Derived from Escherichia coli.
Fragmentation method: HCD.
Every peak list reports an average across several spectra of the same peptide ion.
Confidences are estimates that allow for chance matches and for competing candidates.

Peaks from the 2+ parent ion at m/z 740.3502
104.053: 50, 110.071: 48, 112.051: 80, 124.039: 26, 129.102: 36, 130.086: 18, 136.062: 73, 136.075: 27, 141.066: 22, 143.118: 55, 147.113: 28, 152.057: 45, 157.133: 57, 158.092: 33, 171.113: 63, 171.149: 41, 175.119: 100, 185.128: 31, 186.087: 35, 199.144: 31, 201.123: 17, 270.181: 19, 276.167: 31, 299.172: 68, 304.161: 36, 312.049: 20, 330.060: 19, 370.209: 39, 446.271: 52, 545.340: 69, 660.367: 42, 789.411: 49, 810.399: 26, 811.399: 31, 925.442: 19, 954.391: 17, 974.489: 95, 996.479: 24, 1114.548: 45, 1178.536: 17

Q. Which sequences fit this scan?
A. VAMGM(ox)GQEDVSALR (0.98)

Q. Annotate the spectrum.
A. 175.119 = y1, 974.489 = y9, 545.340 = y5, 171.113 = b2, 143.118 = a2, 446.271 = y4, 104.053 = M immonium, 789.411 = y7, 1114.548 = y11-CH4SO, 660.367 = y6, 158.092 = y1-NH3, 1178.536 = y11

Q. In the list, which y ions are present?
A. y1, y4, y5, y6, y7, y9 and y11.

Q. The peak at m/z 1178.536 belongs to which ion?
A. Peak at m/z 1178.536, assigned y11: the last 11 residues (GMGQEDVSALR), charge 1+.